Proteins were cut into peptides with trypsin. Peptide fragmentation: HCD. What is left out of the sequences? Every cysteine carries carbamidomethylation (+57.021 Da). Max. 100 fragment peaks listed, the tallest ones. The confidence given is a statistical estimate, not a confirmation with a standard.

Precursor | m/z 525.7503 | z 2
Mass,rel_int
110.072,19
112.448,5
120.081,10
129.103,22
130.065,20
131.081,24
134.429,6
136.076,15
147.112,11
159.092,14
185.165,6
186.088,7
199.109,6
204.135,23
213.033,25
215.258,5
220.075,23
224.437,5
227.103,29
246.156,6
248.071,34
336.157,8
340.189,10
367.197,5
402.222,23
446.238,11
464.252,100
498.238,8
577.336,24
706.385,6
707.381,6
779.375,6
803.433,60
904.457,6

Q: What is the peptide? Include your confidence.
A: SCPEIPYGK
Estimated probability: 99%

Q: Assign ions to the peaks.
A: y1 at 147.112, y2 at 204.135, y3 at 367.197, y4 at 464.252, y5 at 577.336, y6 at 706.385, y7 at 803.433, y7^2 at 402.222, b2 at 248.071, y1-H2O at 129.103, y4-H2O at 446.238, a2 at 220.075, internal PE-CO at 199.109, internal PE at 227.103, internal PEI at 340.189, Y immonium at 136.076

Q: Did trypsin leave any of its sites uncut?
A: No, none.

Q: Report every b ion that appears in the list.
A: b2.